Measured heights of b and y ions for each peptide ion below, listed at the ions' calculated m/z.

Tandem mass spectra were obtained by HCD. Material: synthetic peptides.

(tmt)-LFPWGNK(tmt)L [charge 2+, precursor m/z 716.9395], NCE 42
<peaks>
• {343.254, 100} "b1"
• {490.323, 49} "b2"
• {943.556, 40} "y6"
• {660.424, 36} "y4"
• {846.503, 14} "y5"
• {830.476, 12} "b5"
• {489.360, 10} "y2"
• {1090.625, 10} "y7"
• {603.403, 9} "y3"
• {587.375, 3} "b3"
• {773.455, 3} "b4"
</peaks>

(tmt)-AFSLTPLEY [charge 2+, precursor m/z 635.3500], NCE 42
<peaks>
• {535.308, 100} "b3"
• {648.392, 69} "b4"
• {749.440, 67} "b5"
• {448.276, 31} "b2"
• {301.207, 23} "b1"
• {182.081, 21} "y1"
• {311.124, 2} "y2"
• {521.261, 2} "y4"
• {959.576, 2} "b7"
• {846.492, 1} "b6"
</peaks>

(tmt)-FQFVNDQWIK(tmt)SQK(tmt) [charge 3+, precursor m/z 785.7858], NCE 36
<peaks>
• {376.276, 100} "y1"
• {688.427, 84} "y7²⁺"
• {980.504, 70} "b6"
• {591.366, 50} "y3"
• {505.297, 45} "b2"
• {948.624, 45} "y4"
• {377.239, 42} "b1"
• {652.366, 41} "b3"
• {751.434, 37} "b4"
• {1108.562, 30} "b7"
• {624.397, 28} "y6²⁺"
• {926.512, 25} "b11²⁺"
• {990.541, 24} "b12²⁺"
• {990.059, 22} "y12²⁺"
• {531.358, 21} "y5²⁺"
• {926.030, 21} "y11²⁺"
• {802.962, 20} "y9²⁺"
• {882.995, 20} "b10²⁺"
• {865.477, 17} "b5"
• {1061.708, 17} "y5"
• {474.816, 16} "y4²⁺"
• {1294.642, 16} "b8"
• {504.334, 14} "y2"
• {852.496, 14} "y10²⁺"
• {1407.726, 9} "b9"
• {745.940, 8} "y8²⁺"
• {1247.788, 8} "y6"
• {1375.846, 7} "y7"
</peaks>

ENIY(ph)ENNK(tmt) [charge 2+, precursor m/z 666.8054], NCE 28
<peaks>
• {244.093, 100} "b2"
• {976.434, 100} "y5"
• {604.362, 97} "y3"
• {733.404, 93} "y4"
• {545.263, 64} "y6²⁺"
• {376.276, 57} "y1"
• {490.319, 53} "y2"
• {357.177, 31} "b3"
• {600.207, 19} "b4"
• {602.284, 10} "y7²⁺"
• {1089.518, 10} "y6"
</peaks>

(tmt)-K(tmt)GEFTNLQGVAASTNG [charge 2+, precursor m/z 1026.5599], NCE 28
<peaks>
• {802.464, 100} "b11²⁺"
• {766.945, 97} "b10²⁺"
• {717.411, 81} "b9²⁺"
• {837.983, 77} "b12²⁺"
• {688.901, 44} "b8²⁺"
• {881.499, 30} "b13²⁺"
• {1376.794, 15} "b8"
• {1248.735, 14} "b7"
• {520.236, 13} "y6"
• {1135.651, 13} "b6"
• {190.082, 11} "y2"
• {587.428, 11} "b1"
• {378.162, 10} "y4"
• {989.044, 10} "b15²⁺"
• {773.492, 9} "b3"
• {1532.884, 9} "b10"
• {291.130, 8} "y3"
• {449.199, 8} "y5"
• {676.326, 7} "y8"
• {804.385, 6} "y9"
• {920.561, 6} "b4"
• {1021.608, 6} "b5"
• {932.022, 5} "b14²⁺"
• {1433.815, 5} "b9"
• {1603.921, 4} "b11"
• {619.305, 2} "y7"
• {917.469, 2} "y10"
• {1674.958, 2} "b12"
</peaks>

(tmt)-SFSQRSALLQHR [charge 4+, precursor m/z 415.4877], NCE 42
<peaks>
• {175.119, 100} "y1"
• {418.235, 73} "b5²⁺"
• {497.269, 61} "b7²⁺"
• {461.751, 58} "b6²⁺"
• {312.178, 45} "y2"
• {440.236, 43} "y3"
• {448.249, 26} "y11³⁺"
• {317.202, 24} "b1"
• {464.271, 22} "b2"
• {553.811, 18} "b8²⁺"
• {553.320, 17} "y4"
• {551.303, 13} "b3"
• {156.593, 11} "y2²⁺"
• {679.361, 8} "b4"
• {922.494, 6} "b6"
• {554.820, 3} "y9²⁺"
• {993.531, 3} "b7"
• {598.336, 1} "y10²⁺"
</peaks>

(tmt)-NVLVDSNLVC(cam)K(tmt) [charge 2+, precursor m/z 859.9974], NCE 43
<peaks>
• {344.213, 100} "b1"
• {443.282, 66} "b2"
• {556.366, 45} "b3"
• {536.306, 36} "y2"
• {376.276, 21} "y1"
• {770.461, 20} "b5"
• {655.434, 13} "b4"
• {635.375, 11} "y3"
• {971.536, 9} "b7"
• {857.493, 6} "b6"
• {748.459, 5} "y4"
• {949.534, 5} "y6"
• {1064.561, 3} "y7"
• {1084.620, 3} "b8"
• {862.502, 2} "y5"
• {1163.629, 2} "y8"
</peaks>

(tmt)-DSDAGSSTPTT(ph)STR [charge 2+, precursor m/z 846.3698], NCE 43
<peaks>
• {547.256, 100} "b3"
• {345.197, 52} "b1"
• {175.119, 43} "y1"
• {363.199, 26} "y3"
• {675.315, 25} "b5"
• {762.347, 25} "b6"
• {849.379, 23} "b7"
• {950.426, 21} "b8"
• {618.293, 18} "b4"
• {432.229, 15} "b2"
• {276.167, 12} "y2"
</peaks>

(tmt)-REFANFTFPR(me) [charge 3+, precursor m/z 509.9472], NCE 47
<peaks>
• {189.135, 100} "y1"
• {424.235, 72} "b5²⁺"
• {286.187, 67} "y2"
• {534.303, 66} "y4"
• {193.639, 44} "b1²⁺"
• {258.161, 41} "b2²⁺"
• {433.256, 35} "y3"
• {847.462, 24} "b5"
• {681.372, 16} "y5"
• {331.695, 15} "b3²⁺"
• {367.213, 15} "b4²⁺"
• {386.271, 15} "b1"
• {497.769, 14} "b6²⁺"
• {733.419, 13} "b4"
• {515.314, 10} "b2"
• {662.382, 10} "b3"
• {217.132, 9} "y3²⁺"
• {795.415, 8} "y6"
• {548.293, 7} "b7²⁺"
• {866.452, 4} "y7"
• {1013.520, 4} "y8"
• {143.597, 2} "y2²⁺"
</peaks>

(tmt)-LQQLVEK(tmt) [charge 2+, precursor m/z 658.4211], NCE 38
<peaks>
• {343.254, 100} "b1"
• {376.276, 83} "y1"
• {599.371, 72} "b3"
• {505.318, 71} "y2"
• {471.313, 69} "b2"
• {604.387, 61} "y3"
• {712.456, 59} "b4"
• {717.471, 42} "y4"
• {811.524, 39} "b5"
• {973.588, 36} "y6"
• {940.567, 27} "b6"
• {845.529, 23} "y5"
</peaks>

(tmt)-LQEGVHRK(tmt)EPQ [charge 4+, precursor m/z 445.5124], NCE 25
<peaks>
• {512.298, 100} "y6²⁺"
• {590.343, 71} "y8²⁺"
• {512.640, 59} "b9³⁺"
• {393.898, 43} "y8³⁺"
• {471.313, 40} "b2"
• {654.865, 37} "y9²⁺"
• {561.833, 29} "y7²⁺"
• {657.377, 28} "b4"
• {341.868, 24} "y6³⁺"
• {244.129, 22} "y2"
• {600.355, 22} "b3"
• {343.254, 20} "b1"
• {443.769, 14} "y5²⁺"
• {544.991, 11} "b10³⁺"
• {756.445, 7} "b5"
• {147.076, 6} "y1"
• {374.891, 6} "y7³⁺"
• {469.626, 5} "b8³⁺"
• {436.912, 3} "y9³⁺"
• {447.256, 3} "b6²⁺"
• {350.540, 2} "b7³⁺"
• {479.598, 2} "y10³⁺"
</peaks>

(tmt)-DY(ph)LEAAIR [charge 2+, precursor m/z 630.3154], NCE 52
<peaks>
• {175.119, 100} "y1"
• {345.197, 71} "b1"
• {588.227, 57} "b2"
• {830.353, 42} "b4"
• {701.311, 33} "b3"
• {430.277, 26} "y4"
• {288.203, 11} "y2"
• {359.240, 8} "y3"
• {901.391, 7} "b5"
• {559.320, 5} "y5"
• {672.404, 4} "y6"
</peaks>

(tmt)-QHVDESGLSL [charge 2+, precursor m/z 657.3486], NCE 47
<peaks>
• {495.288, 100} "b2"
• {358.229, 60} "b1"
• {709.383, 22} "b4"
• {110.071, 21} "imm(H)"
• {132.102, 16} "y1"
• {219.134, 15} "y2"
• {594.356, 13} "b3"
• {419.716, 11} "b5²⁺"
• {838.426, 6} "b5"
• {463.232, 4} "b6²⁺"
• {982.479, 4} "b7"
• {491.743, 3} "b7²⁺"
• {925.458, 3} "b6"
</peaks>

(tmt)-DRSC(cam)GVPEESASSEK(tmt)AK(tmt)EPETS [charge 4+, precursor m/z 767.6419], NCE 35
<peaks>
• {452.729, 100} "b6²⁺"
• {1082.555, 74} "y16²⁺"
• {904.451, 67} "b6"
• {630.298, 60} "b9²⁺"
• {403.195, 56} "b5²⁺"
• {565.777, 55} "b8²⁺"
• {904.986, 54} "y13²⁺"
• {969.507, 49} "y14²⁺"
• {722.039, 41} "y16³⁺"
• {433.193, 40} "y4"
• {674.398, 40} "y8²⁺"
• {825.951, 40} "y11²⁺"
• {673.814, 35} "b10²⁺"
• {879.125, 32} "b18³⁺"
• {1034.028, 28} "y15²⁺"
• {693.346, 24} "b15³⁺"
• {861.470, 24} "y12²⁺"
• {990.531, 24} "y7"
• {752.849, 23} "b12²⁺"
• {827.412, 23} "y19³⁺"
• {782.435, 21} "y10²⁺"
• {345.197, 19} "b1"
• {805.382, 19} "b5"
• {919.493, 19} "y6"
• {501.255, 18} "b7²⁺"
• {738.919, 14} "y9²⁺"
• {294.669, 13} "b3²⁺"
• {860.886, 13} "b14²⁺"
• {717.025, 12} "b16³⁺"
• {207.098, 10} "y2"
• {251.153, 10} "b2²⁺"
• {836.111, 10} "b17³⁺"
• {908.457, 8} "y21³⁺"
• {1039.515, 8} "b15²⁺"
• {1130.546, 8} "b8"
• {796.365, 6} "b13²⁺"
• {1240.615, 6} "y19²⁺"
• {374.684, 5} "b4²⁺"
• {954.490, 5} "b20³⁺"
• {562.235, 4} "y5"
• {106.050, 3} "y1"
</peaks>